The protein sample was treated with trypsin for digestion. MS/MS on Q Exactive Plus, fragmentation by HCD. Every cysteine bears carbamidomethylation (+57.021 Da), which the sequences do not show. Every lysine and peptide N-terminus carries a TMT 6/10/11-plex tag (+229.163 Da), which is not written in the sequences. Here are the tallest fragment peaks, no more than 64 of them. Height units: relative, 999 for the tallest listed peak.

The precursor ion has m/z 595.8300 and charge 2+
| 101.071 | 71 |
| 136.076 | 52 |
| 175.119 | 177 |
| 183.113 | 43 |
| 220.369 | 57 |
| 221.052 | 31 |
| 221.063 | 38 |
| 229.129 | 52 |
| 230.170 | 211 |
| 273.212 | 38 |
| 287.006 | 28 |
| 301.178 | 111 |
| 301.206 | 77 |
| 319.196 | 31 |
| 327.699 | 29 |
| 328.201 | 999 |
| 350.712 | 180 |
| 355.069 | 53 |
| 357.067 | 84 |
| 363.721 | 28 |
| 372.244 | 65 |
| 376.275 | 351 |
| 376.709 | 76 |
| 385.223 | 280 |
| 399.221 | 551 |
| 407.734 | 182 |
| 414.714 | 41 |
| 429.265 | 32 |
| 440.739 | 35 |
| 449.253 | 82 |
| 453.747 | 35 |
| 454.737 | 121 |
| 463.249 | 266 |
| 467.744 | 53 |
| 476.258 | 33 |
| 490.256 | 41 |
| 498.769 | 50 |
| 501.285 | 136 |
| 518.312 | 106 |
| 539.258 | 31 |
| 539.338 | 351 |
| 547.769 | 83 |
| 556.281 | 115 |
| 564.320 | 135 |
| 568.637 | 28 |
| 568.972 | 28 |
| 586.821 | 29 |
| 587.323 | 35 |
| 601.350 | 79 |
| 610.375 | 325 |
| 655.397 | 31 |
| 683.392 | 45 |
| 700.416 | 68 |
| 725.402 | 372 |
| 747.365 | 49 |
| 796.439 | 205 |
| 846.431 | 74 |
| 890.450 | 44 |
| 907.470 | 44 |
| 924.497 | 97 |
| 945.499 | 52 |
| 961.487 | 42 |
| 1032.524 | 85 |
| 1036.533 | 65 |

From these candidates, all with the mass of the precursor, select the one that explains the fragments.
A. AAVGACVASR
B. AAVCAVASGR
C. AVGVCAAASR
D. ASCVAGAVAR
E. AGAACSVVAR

Choice E (AGAACSVVAR). Per candidate, the matched b and y ions number 4 for A, 4 for B, 3 for C, 5 for D and 7 for E.

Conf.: 98%
Annotated peaks:
m/z 328.201: y3-NH3
m/z 230.170: intact tag
m/z 175.119: y1
m/z 301.206: b1
m/z 846.431: b7
m/z 229.129: y2-NH3
m/z 945.499: b8
m/z 747.365: b6
m/z 890.450: y9
m/z 273.212: a1
m/z 587.323: precursor-H2O++ isotope
m/z 429.265: b3
m/z 586.821: precursor-H2O++